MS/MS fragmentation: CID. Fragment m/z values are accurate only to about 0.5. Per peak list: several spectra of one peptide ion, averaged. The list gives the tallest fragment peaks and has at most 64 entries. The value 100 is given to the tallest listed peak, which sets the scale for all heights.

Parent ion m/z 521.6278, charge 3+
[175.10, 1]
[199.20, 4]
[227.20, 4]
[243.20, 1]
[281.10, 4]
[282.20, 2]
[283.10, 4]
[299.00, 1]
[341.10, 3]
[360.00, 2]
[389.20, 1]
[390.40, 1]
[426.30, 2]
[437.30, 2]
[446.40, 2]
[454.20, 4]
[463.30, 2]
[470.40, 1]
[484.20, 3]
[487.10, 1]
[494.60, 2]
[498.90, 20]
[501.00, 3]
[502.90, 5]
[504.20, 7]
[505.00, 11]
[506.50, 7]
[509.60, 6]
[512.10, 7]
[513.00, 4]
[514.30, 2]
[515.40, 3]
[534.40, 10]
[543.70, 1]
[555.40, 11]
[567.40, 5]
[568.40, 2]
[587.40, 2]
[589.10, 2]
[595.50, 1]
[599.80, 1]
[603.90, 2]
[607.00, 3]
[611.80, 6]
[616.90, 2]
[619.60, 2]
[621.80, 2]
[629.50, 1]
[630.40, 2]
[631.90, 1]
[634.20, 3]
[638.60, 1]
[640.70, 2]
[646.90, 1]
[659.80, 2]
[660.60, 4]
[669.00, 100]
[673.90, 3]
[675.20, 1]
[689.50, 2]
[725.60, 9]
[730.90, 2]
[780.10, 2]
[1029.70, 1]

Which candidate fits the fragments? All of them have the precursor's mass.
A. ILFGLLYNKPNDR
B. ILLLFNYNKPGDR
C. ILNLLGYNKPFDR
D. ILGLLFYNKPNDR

Choice C, ILNLLGYNKPFDR. The number of matched b and y ions is 8 for A, 5 for B, 16 for C and 8 for D.

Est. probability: 99%
Fragment assignments: 199.20 (a2), 227.20 (b2), 341.10 (b3), 426.30 (a4), 454.20 (b4), 498.90 (y8^2), 506.50 (b9-18^2), 515.40 (b9^2), 534.40 (y4), 567.40 (b5), 568.40 (b5 M+1), 611.80 (y10^2), 669.00 (y11^2), 725.60 (y12^2)